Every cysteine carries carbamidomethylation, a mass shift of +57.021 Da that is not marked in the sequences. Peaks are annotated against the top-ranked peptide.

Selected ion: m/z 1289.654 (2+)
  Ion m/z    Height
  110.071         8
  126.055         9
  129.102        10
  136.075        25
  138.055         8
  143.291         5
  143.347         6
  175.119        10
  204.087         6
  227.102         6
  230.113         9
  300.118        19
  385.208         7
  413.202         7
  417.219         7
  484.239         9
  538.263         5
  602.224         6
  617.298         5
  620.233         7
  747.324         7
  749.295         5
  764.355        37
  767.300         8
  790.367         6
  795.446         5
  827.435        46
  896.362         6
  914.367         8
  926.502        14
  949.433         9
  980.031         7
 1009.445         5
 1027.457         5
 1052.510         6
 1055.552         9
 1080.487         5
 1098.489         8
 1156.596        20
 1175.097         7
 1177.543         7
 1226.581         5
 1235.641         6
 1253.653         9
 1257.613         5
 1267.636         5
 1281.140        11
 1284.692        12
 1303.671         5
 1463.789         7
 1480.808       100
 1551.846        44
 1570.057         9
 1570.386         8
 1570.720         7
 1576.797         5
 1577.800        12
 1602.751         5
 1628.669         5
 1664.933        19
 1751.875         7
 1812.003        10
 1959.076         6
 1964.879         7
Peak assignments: 175.12: y1 +R, 417.22: y3 +NQ, 617.30: y5 +AE, 827.44: y7 +PL, 926.50: y8 +V, 1055.55: y9 +E, 1156.60: y10 +T, 1284.69: y11 +K, 1480.81: y13 +PV, 1551.85: y14 +A, 1664.93: y15 +L, 1812.00: y16 +F, 1959.08: y17 +F, 980.03: y17(2+), 1175.10: y20(2+) +CTE, 230.11: b2 +TQ, 620.23: b5 +CTE, 767.30: b6 +F, 914.37: b7 +F, 1027.46: b8 +L, 1098.49: b9 +A, 1751.88: b15, 1463.79: y13-NH3, 602.22: b5-H2O, 749.30: b6-H2O, 896.36: b7-H2O, 1009.45: b8-H2O, 1080.49: b9-H2O, 1177.54: b10-H2O, 1281.14: prec-NH3(2+)
Candidate: TQCTEFFLAPVKTEVPLAENQR
Probability: 0.99
Next best: none
Mods: only the fixed ones; Chemical formula: C114H180N30O36S; Bonds covered: 14 of 21; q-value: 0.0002; Protein: Synaptopodin-2 (SYNPO2, Q9UMS6); Protein's organism: Homo sapiens; Order taken from the database: T1-Q2, C3-E5, P10-V11, P16-L17, A18-E19, N20-Q21

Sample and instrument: Species of origin: Homo sapiens. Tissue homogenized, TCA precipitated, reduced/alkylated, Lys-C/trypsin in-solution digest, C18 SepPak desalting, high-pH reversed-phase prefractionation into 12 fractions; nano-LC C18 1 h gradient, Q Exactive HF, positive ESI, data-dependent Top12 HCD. The proteins had been digested by trypsin. Fragmentation used: HCD.